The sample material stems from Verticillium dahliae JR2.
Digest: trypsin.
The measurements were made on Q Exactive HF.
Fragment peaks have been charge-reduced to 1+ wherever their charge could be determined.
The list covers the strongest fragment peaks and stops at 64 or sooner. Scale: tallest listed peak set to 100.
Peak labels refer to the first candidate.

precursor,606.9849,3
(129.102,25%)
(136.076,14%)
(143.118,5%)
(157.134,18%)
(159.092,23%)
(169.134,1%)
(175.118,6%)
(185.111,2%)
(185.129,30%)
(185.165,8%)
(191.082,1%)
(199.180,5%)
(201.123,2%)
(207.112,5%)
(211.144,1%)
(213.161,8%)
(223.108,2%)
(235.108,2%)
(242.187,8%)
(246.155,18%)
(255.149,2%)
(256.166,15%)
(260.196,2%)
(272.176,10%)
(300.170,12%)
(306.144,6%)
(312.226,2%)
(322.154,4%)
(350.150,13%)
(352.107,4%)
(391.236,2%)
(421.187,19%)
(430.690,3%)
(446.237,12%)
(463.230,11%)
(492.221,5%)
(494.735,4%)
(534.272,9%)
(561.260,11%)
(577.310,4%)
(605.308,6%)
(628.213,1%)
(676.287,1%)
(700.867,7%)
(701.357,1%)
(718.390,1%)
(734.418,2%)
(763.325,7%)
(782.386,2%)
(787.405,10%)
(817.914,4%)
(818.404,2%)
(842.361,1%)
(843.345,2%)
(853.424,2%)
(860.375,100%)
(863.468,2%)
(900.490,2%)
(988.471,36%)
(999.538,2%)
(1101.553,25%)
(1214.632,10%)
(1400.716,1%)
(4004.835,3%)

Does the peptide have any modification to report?
No, nothing to report.

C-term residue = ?
Arginine, i.e. R.

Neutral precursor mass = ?
1817.933 Da, obtained as 3 × (m/z − 1.00728).

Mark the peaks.
ion	m/z
y1	175.118
y2	246.155
y4	446.237
y5	561.260
y6	676.287
y7	763.325
y8	860.375
y8++	430.690
y9	988.471
y9++	494.735
y10	1101.553
y11	1214.632
y12	1400.716
y12++	700.867
y13++	782.386
y14++	817.914
y15++	853.424
b2	185.129
b3	256.166
b5	605.308
b6	718.390
b14++	787.405
y8-H2O	842.361
y8-NH3	843.345
a2	157.134
a5	577.310
internal AY-CO	207.112
internal AY	235.108
internal IK	242.187
internal WL-CO	272.176
internal WL	300.170
internal AAY	306.144
internal YW-CO	322.154
internal YW	350.150
internal AYW	421.187
internal YWL	463.230
internal AAYW	492.221
internal AYWL	534.272
imm Y	136.076
imm W	159.092

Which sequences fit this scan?
IAAYWLIKPSDDAEAR
Confidence in the match: very high
Other contenders: none found

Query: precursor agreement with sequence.
The error is +0.9 ppm, given a calculated m/z of 606.9843.

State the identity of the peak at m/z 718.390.
m/z 718.390, ion b6, the first 6 residues (IAAYWL), charge 1+.